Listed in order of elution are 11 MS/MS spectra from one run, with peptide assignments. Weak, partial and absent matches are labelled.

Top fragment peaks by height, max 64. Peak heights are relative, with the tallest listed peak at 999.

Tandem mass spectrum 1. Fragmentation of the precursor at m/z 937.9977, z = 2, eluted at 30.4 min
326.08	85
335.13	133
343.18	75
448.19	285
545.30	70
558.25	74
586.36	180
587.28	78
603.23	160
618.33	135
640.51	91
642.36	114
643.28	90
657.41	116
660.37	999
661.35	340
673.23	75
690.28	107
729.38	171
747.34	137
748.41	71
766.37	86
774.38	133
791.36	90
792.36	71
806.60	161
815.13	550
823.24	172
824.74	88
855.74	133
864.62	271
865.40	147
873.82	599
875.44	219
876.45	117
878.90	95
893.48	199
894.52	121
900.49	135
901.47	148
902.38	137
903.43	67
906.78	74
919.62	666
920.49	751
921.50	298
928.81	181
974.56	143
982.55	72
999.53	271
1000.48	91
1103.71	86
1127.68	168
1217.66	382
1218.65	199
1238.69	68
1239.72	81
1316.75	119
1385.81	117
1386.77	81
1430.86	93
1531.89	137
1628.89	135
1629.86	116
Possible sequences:
1) KTITNVNEVKEEQDVK picked at isotope +1 (prob. 99%)
Share of listed intensity explained: 46%
Protein's organism: Thermaerobacillus caldiproteolyticus
Fragment matches: y5 at 618.33; y6 at 747.34; y7 at 875.44; y8 at 974.56; y9 at 1103.71; y10 at 1217.66; y11 at 1316.75; y12 at 1430.86; y13 at 1531.89; y13^2 at 766.37; y15^2 at 873.82; b5 at 558.25; b6 at 657.41; b8 at 900.49; b9 at 999.53; b10 at 1127.68; b12 at 1385.81; b14 at 1628.89; b14^2 at 815.13; y6-H2O at 729.38; b6-NH3 at 640.51; b9-NH3 at 982.55; b11-H2O at 1238.69; b11-NH3 at 1239.72; b15^2 or y15-H2O^2 at 864.62; parent-H2O^2 at 928.81; y6 M+1 at 748.41; y7 M+1 at 876.45; b9 M+1 at 1000.48; y10 M+1 at 1218.65; b12 M+1 at 1386.77; b14 M+1 at 1629.86

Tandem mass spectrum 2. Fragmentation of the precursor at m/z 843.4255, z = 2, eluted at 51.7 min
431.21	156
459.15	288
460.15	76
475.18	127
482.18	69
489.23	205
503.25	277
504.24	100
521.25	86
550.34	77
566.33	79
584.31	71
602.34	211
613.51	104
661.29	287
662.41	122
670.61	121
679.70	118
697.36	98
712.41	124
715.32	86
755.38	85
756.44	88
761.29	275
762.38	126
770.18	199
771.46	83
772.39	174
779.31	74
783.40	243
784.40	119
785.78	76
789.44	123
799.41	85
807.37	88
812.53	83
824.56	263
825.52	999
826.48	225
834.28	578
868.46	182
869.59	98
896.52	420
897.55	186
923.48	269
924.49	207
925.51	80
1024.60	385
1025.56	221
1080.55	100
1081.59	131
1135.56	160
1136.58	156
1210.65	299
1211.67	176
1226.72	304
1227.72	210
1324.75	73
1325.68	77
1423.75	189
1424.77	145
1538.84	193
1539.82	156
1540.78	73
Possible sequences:
1) GRGGMPGGLIQGENVDK picked at isotope +1 (prob. 99%)
Share of listed intensity explained: 48%
Protein's organism: Thermaerobacillus caldiproteolyticus
Fragment matches: y4 at 475.18; y6 at 661.29; y7 at 789.44; y12 at 1226.72; b5 at 459.15; b9 at 783.40; b10 at 896.52; b11 at 1024.60; b12 at 1081.59; b13 at 1210.65; b14 at 1324.75; b15 at 1423.75; b15^2 at 712.41; b16 at 1538.84; y7-NH3 at 772.39; a5 at 431.21; parent-H2O^2 at 834.28; b5 M+1 at 460.15; y6 M+1 at 662.41; b9 M+1 at 784.40; b10 M+1 at 897.55; b11 M+1 at 1025.56; b13 M+1 at 1211.67; y12 M+1 at 1227.72; b15 M+1 at 1424.77; b16 M+1 at 1539.82

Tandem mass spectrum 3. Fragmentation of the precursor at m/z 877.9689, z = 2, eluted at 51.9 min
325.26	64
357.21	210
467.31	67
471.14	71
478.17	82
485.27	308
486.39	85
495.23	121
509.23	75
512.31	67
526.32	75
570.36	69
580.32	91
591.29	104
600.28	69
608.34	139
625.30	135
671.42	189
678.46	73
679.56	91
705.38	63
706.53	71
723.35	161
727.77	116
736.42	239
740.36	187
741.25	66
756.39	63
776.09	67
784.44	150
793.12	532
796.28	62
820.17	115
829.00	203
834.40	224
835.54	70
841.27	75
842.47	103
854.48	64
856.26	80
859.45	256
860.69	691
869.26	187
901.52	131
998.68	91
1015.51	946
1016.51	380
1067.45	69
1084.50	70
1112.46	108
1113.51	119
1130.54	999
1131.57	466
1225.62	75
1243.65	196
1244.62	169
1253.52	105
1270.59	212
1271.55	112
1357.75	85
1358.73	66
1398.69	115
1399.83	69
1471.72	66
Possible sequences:
1) VALNNLN(+0.98)NTEADKPIK (prob. 95%)
Error: +1.3 ppm
Share of listed intensity explained: 70%
Protein's organism: Thermaerobacillus caldiproteolyticus
Fragment matches: y3 at 357.21; y4 at 485.27; y5 at 600.28; y6 at 671.42; y8 at 901.52; y9 at 1015.51; y10 at 1130.54; y11 at 1243.65; y12 at 1357.75; y12^2 at 679.56; y13 at 1471.72; y13^2 at 736.42; y14^2 at 793.12; b5 at 512.31; b6 at 625.30; b7 at 740.36; b8 at 854.48; b10 at 1084.50; b12 at 1270.59; b13 at 1398.69; y4-H2O at 467.31; y10-H2O at 1112.46; y10-NH3 at 1113.51; y11-H2O at 1225.62; b5-NH3 at 495.23; b6-NH3 at 608.34; b7-NH3 at 723.35; b10-NH3 at 1067.45; b12-NH3 at 1253.52; parent-H2O^2 at 869.26; y4 M+1 at 486.39; b7 M+1 at 741.25; y9 M+1 at 1016.51; y10 M+1 at 1131.57; y11 M+1 at 1244.62; b12 M+1 at 1271.55; y12 M+1 at 1358.73; b13 M+1 at 1399.83

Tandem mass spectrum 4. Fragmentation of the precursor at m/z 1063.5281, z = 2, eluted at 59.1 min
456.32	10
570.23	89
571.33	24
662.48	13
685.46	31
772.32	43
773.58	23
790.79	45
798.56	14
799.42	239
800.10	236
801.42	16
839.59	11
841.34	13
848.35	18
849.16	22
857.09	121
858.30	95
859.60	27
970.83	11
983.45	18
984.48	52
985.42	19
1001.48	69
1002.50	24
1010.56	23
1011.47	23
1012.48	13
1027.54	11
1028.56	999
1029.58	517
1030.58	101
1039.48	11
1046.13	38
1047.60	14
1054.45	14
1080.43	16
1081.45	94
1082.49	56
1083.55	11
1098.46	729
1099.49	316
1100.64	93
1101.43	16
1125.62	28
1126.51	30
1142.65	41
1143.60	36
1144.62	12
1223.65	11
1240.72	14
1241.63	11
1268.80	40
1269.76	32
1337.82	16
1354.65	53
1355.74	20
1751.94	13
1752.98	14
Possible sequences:
1) GQLDDSRPNN(+0.98)GIPVTGESIR (prob. 90%)
Error: +0.8 ppm
Share of listed intensity explained: 70%
Protein's organism: Thermaerobacillus caldiproteolyticus
Fragment matches: y10 at 1028.56; y13 at 1354.65; y15^2 at 799.42; y16^2 at 857.09; b7 at 772.32; b9 at 983.45; b10 at 1098.46; y10-H2O at 1010.56; y11-H2O at 1125.62; y11-NH3 at 1126.51; b10-H2O at 1080.43; b10-NH3 at 1081.45; y10 M+1 at 1029.58; b10-NH3 M+1 at 1082.49; b10 M+1 at 1099.49; y13 M+1 at 1355.74

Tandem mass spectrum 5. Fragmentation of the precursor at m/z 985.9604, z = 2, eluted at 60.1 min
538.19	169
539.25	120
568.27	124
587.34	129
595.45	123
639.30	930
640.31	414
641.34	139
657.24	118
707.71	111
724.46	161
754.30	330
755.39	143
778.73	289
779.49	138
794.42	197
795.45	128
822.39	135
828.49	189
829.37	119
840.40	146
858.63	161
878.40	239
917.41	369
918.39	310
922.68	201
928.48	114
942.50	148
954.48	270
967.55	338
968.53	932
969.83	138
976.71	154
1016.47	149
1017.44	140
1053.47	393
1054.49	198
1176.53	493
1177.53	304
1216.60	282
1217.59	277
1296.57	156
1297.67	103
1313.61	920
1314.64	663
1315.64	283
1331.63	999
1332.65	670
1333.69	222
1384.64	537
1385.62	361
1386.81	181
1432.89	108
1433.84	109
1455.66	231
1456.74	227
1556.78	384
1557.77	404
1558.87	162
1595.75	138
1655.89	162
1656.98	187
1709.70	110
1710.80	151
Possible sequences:
1) NTVVTAAHC(+57.02)VYDTYNNK picked at isotope +1 (prob. 99%)
Share of listed intensity explained: 67%
Protein's organism: Thermaerobacillus caldiproteolyticus
Fragment matches: y4 at 538.19; y5 at 639.30; y6 at 754.30; y7 at 917.41; y8 at 1016.47; y9 at 1176.53; y10 at 1313.61; y11 at 1384.64; y12 at 1455.66; y13 at 1556.78; y14 at 1655.89; y14^2 at 828.49; y16^2 at 928.48; b8 at 794.42; b9 at 954.48; b10 at 1053.47; b11 at 1216.60; b12 at 1331.63; b14 at 1595.75; b15 at 1709.70; y10-NH3 at 1296.57; b6-H2O at 568.27; b7 or y10^2 at 657.24; parent-H2O^2 at 976.71; y5 M+1 at 640.31; y6 M+1 at 755.39; b8 M+1 at 795.45; b10 M+1 at 1054.49; y9 M+1 at 1177.53; y10-NH3 M+1 at 1297.67; y10 M+1 at 1314.64; b12 M+1 at 1332.65; y11 M+1 at 1385.62; y12 M+1 at 1456.74; y13 M+1 at 1557.77; y14 M+1 at 1656.98

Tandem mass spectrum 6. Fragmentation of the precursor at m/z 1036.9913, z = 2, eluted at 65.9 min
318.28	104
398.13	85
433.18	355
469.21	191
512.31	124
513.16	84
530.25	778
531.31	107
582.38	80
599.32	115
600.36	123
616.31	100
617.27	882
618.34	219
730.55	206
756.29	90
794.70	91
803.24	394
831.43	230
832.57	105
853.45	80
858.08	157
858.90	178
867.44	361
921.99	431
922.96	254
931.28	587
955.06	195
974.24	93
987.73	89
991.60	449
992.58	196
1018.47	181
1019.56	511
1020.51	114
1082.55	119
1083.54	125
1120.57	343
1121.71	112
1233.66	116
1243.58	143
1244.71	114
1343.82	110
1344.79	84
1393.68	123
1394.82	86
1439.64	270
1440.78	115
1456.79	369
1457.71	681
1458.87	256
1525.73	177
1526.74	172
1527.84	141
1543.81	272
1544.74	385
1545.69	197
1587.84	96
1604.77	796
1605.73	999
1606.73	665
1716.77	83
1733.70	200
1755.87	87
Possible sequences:
1) VIQQPNC(+57.02)LEC(+57.02)TISPN(+0.98)GNK (prob. 90%)
2) VIQQPNC(+57.02)LEC(+57.02)TISPNGN(+0.98)K (prob. 10%)
Positional isomers that this scan does not fully resolve.
Error: +0.7 ppm
Share of listed intensity explained: 54%
Protein's organism: Thermaerobacillus caldiproteolyticus
Fragment matches (top candidate): y3 at 318.28; y4 at 433.18; y5 at 530.25; y6 at 617.27; y7 at 730.55; y8 at 831.43; y9 at 991.60; y10 at 1120.57; y11 at 1233.66; y12 at 1393.68; y14 at 1604.77; y14^2 at 803.24; y16^2 at 931.28; y17^2 at 987.73; b4 at 469.21; b9 at 1082.55; b11 at 1343.82; b12 at 1456.79; b13 at 1543.81; b15 at 1755.87; y5-H2O at 512.31; y6-H2O at 599.32; y6-NH3 at 600.36; y14-NH3 at 1587.84; b12-NH3 at 1439.64; b13-H2O at 1525.73; y5 M+1 at 531.31; y6 M+1 at 618.34; y8 M+1 at 832.57; y9 M+1 at 992.58; y10 M+1 at 1121.71; b11 M+1 at 1344.79; y12 M+1 at 1394.82; b12-NH3 M+1 at 1440.78

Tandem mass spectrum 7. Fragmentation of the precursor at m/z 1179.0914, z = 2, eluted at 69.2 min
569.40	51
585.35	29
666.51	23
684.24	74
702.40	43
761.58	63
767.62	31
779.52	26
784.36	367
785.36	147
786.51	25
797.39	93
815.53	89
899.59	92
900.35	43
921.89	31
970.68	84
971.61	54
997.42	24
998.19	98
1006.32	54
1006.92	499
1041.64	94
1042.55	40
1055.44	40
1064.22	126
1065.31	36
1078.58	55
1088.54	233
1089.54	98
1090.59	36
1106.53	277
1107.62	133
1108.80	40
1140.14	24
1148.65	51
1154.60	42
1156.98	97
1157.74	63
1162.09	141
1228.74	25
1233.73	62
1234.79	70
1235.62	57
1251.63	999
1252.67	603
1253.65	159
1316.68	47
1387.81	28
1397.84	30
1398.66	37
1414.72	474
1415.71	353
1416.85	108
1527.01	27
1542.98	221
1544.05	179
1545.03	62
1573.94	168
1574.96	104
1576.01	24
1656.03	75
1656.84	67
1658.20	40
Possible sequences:
1) TEN(+0.98)GLGEIKYPLAADTNHAVSR (prob. 80%)
Fragment matches: y5 at 569.40; y7 at 784.36; y8 at 899.59; y9 at 970.68; y10 at 1041.64; y11 at 1154.60; y12 at 1251.63; y13 at 1414.72; y14 at 1542.98; y15 at 1656.03; y19^2 at 1006.92; y20^2 at 1064.22; b7 at 702.40; b8 at 815.53; b10 at 1106.53; b12 at 1316.68; b13 at 1387.81; b15 at 1573.94; y6-NH3 at 666.51; y7-NH3 at 767.62; y12-H2O at 1233.73; y12-NH3 at 1234.79; y13-NH3 at 1397.84; b8-H2O at 797.39; b10-H2O at 1088.54; a10 at 1078.58; y7 M+1 at 785.36; y9 M+1 at 971.61; y10 M+1 at 1042.55; b10 M+1 at 1107.62; y12-NH3 M+1 at 1235.62; y12 M+1 at 1252.67; y13 M+1 at 1415.71; y14 M+1 at 1544.05; b15 M+1 at 1574.96

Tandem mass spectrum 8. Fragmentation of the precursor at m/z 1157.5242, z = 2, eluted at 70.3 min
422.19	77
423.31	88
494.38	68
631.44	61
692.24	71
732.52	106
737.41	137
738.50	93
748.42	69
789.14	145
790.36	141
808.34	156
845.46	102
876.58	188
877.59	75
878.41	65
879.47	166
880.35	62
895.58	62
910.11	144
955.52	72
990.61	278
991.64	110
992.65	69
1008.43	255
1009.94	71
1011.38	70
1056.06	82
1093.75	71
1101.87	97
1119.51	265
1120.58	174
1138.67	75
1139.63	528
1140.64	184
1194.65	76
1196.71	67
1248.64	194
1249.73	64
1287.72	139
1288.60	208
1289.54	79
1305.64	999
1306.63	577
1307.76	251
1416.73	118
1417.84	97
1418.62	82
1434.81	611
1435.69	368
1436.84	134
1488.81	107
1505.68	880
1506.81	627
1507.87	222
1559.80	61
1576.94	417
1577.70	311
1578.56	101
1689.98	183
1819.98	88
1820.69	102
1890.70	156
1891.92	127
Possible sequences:
1) AMYEELAAEGEENSGTHALYK picked at isotope +1 (prob. 99%)
Share of listed intensity explained: 73%
Protein's organism: Thermaerobacillus caldiproteolyticus
Fragment matches: y3 at 423.31; y4 at 494.38; y5 at 631.44; y6 at 732.52; y8 at 876.58; y9 at 990.61; y10 at 1119.51; y11 at 1248.64; y12 at 1305.64; y13 at 1434.81; y14 at 1505.68; y15 at 1576.94; y15^2 at 789.14; y16 at 1689.98; y16^2 at 845.46; y17^2 at 910.11; y19^2 at 1056.06; b6 at 737.41; b7 at 808.34; b8 at 879.47; b9 at 1008.43; b11 at 1194.65; b17 at 1819.98; b18 at 1890.70; y12-H2O at 1287.72; y12-NH3 at 1288.60; y13-H2O at 1416.73; y14-NH3 at 1488.81; y15-NH3 at 1559.80; y8 M+1 at 877.59; b8 M+1 at 880.35; y9 M+1 at 991.64; y10 M+1 at 1120.58; y11 M+1 at 1249.73; y12-NH3 M+1 at 1289.54; y12 M+1 at 1306.63; y13-H2O M+1 at 1417.84; y13 M+1 at 1435.69; y14 M+1 at 1506.81

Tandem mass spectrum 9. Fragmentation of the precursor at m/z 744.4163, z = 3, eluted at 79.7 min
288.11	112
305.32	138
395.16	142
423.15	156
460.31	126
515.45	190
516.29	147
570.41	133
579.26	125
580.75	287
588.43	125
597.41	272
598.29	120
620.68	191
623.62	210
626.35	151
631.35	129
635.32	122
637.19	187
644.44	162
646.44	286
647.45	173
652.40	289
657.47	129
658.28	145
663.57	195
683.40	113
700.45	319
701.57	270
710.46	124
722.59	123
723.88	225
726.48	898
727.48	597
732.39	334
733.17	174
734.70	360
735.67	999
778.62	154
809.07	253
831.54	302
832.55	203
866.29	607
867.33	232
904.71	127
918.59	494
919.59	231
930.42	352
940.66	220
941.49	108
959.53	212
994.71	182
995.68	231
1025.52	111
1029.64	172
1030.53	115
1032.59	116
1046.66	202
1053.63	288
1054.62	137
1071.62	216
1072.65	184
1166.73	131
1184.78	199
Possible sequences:
1) ELEKDETLLIQSGKPVGVFK picked at isotope +1 (prob. 99%)
Share of listed intensity explained: 40%
Protein's organism: Thermaerobacillus caldiproteolyticus
Fragment matches: y6 at 646.44; y8 at 831.54; y9 at 918.59; y10 at 1046.66; y11^2 at 580.75; y12^2 at 637.19; y16^2 at 866.29; y17^2 at 930.42; y17^3 at 620.68; y18^2 at 994.71; b9 at 1071.62; b10 at 1184.78; b12^2 at 700.45; b5-H2O at 597.41; b6-H2O at 726.48; b9-H2O at 1053.63; b5-H2O M+1 at 598.29; y8 M+1 at 832.55; b9-H2O M+1 at 1054.62; b9 M+1 at 1072.65

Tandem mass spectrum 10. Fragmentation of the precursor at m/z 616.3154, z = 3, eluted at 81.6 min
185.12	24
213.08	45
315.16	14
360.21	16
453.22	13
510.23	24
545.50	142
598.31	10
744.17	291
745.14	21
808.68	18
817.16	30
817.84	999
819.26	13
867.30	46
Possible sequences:
1) IVFPDDTEMDLTPKPK picked at isotope +1 (prob. 60%)
Fragment matches: y13^2 at 744.17; y14^2 at 817.84; y14^3 at 545.50; y15^2 at 867.30; b2 at 213.08; b3 at 360.21; a2 at 185.12

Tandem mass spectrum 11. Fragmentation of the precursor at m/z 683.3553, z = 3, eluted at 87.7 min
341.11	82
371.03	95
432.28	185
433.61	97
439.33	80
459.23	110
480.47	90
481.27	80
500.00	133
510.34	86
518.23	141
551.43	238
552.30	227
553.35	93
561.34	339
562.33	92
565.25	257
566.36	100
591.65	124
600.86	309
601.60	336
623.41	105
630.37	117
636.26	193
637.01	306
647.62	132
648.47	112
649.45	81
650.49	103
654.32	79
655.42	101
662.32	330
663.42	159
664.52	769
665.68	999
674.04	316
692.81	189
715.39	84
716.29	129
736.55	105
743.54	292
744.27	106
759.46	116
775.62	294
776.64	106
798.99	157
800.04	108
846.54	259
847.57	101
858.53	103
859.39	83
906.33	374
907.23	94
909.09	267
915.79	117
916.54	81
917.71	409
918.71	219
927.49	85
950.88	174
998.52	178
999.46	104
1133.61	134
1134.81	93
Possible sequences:
1) IVAEGADAAEAMAALTETLAK picked at isotope +2 (prob. 90%)
Share of listed intensity explained: 35%
Protein's organism: Thermaerobacillus caldiproteolyticus
Fragment matches: y4 at 432.28; y5 at 561.34; y6 at 662.32; y7 at 775.62; y8 at 846.54; b10 at 927.49; b11 at 998.52; b11^2 at 500.00; b12^2 at 565.25; b13^2 at 600.86; b14^2 at 636.26; b15^2 at 692.81; b16^2 at 743.54; b18^2 at 858.53; y19^2 or y9 at 917.71; y5 M+1 at 562.33; y6 M+1 at 663.42; y7 M+1 at 776.64; y8 M+1 at 847.57; b11 M+1 at 999.46

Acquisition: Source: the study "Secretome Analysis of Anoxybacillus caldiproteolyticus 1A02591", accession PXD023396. Biological source: Thermaerobacillus caldiproteolyticus. Experimental condition: strain: 1A02591; material: culture supernatant (secretome); medium: casein medium (0.3% casein, 0.2% yeast extract, artificial seawater, pH 7.5); time: 12 h growth at 55°C; extract: TCA/acetone precipitated proteins, trypsin digest; genome: JAEILW000000000. Digestion protease: trypsin. Fragmentation by CID; spectra measured on LTQ Orbitrap Elite. Expect fragment mass errors of up to 0.5 m/z.